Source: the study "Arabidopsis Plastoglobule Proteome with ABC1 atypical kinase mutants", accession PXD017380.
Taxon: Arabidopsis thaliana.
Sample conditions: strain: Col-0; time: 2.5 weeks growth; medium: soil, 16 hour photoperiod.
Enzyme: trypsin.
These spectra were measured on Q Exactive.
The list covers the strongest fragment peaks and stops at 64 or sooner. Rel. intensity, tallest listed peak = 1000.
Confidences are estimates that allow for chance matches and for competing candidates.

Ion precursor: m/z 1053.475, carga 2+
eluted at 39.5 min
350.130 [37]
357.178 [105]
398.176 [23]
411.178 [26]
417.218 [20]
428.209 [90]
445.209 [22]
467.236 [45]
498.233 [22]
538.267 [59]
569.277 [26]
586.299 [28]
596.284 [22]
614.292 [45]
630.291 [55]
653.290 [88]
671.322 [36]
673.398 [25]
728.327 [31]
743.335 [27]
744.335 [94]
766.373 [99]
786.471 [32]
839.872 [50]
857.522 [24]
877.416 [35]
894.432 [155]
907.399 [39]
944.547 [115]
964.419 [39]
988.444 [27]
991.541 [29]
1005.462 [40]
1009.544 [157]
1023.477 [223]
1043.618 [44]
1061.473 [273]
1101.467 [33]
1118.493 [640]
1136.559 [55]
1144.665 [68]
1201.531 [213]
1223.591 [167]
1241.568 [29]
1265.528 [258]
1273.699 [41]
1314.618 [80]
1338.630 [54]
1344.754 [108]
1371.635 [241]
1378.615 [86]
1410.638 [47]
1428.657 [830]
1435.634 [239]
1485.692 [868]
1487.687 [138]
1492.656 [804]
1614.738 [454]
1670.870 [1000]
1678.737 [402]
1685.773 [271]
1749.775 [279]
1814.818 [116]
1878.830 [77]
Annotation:
357.178	b3
586.299	a5
596.284	b5-H2O
614.292	b5
630.291	y4
671.322	b6
744.335	y5
839.872	y14^2
907.399	y6
964.419	y7
1061.473	y8
1101.467	y9-NH3
1118.493	y9
1201.531	y10-CH4SO
1265.528	y10
1314.618	y11-CH4SO
1371.635	y12-CH4SO
1378.615	y11
1428.657	y13-CH4SO
1435.634	y12
1492.656	y13
1614.738	y14-CH4SO
1678.737	y14
1685.773	y15-CH4SO
1749.775	y15
1814.818	y16-CH4SO
1878.830	y16
Possible identities:
#1 NLEAWGGLM(+15.99)GPGYNYYER (high, 99%)
Theoretical neutral mass: 2104.9313 Da | Bonds covered: 13 of 17 | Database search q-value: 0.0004 | Precursor neutral mass: 2104.935 Da | Order not shown by the fragments: N1-L2, Y15-R18